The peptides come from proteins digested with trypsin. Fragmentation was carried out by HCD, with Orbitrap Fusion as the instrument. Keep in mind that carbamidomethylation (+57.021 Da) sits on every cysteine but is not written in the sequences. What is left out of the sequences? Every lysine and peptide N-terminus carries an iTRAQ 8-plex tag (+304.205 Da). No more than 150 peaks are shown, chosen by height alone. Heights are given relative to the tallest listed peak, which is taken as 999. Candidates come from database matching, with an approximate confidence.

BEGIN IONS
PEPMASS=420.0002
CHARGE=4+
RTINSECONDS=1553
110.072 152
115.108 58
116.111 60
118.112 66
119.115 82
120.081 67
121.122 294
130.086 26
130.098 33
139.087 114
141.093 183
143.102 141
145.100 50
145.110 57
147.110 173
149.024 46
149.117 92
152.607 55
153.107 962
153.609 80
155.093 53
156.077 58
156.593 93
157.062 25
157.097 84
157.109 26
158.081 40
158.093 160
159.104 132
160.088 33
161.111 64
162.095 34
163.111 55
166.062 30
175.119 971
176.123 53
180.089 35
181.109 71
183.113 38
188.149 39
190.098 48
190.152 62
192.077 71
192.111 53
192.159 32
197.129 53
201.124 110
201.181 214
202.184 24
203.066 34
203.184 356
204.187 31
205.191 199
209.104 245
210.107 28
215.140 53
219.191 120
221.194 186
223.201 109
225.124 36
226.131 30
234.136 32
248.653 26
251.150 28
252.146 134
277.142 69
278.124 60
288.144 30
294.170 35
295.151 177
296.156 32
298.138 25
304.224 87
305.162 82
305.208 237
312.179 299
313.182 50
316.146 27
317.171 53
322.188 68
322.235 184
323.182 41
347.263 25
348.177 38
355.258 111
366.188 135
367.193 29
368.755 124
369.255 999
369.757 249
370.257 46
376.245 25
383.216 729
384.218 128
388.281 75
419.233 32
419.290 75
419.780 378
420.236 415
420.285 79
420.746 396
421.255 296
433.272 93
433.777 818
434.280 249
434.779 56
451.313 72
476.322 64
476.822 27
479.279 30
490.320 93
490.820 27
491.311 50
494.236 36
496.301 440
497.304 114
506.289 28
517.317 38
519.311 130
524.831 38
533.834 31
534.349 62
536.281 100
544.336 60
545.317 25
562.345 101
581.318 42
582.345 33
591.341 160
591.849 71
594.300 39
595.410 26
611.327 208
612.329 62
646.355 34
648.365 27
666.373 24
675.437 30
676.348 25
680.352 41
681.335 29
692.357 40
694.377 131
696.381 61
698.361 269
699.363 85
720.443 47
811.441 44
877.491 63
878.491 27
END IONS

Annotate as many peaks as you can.
b1++ (369.26), y1+ (175.12), b2++ (433.78), y3+ (383.22), y4+ (496.30), y2+ (312.18), tag reporter (121.12), y6+ (698.36), b2++ isotope (434.28), b1++ isotope (369.76), internal AH (209.10), y5+ (611.33), y2-NH3+ (295.15), y1-NH3+ (158.09), imm(H) (110.07), y3-NH3+ (366.19), y3+ isotope (384.22), y4+ isotope (497.30), internal LS (201.12), y2++ (156.59), b3++ (490.32), y6+ isotope (699.36), tag reporter (119.12), internal AH-CO (181.11), internal IAH (322.19), tag reporter (118.11), y5+ isotope (612.33), tag reporter (116.11), tag reporter (115.11), b2++ 2nd isotope (434.78), y3++ (192.11), y1+ isotope (176.12), y2+ isotope (313.18), b1++ 2nd isotope (370.26), y7+ (811.44), y6-H2O+ (680.35), y5-NH3+ (594.30), internal LS-H2O (183.11), b4-H2O++ (524.83), y2-H2O+ (294.17), internal SD (203.07), b5-H2O++ (582.35), y2-NH3+ isotope (296.16), b4++ (533.83), y4-NH3+ (479.28), y3-NH3+ isotope (367.19), y6-NH3+ (681.34), internal AH isotope (210.11), b3++ isotope (490.82), y4++ (248.65), y1-H2O+ (157.11)

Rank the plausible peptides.
- KELSDIAHR (99%)

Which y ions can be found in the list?
y1, y2, y3, y4, y5, y6 and y7.

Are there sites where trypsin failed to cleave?
1; cleavage was missed after K1.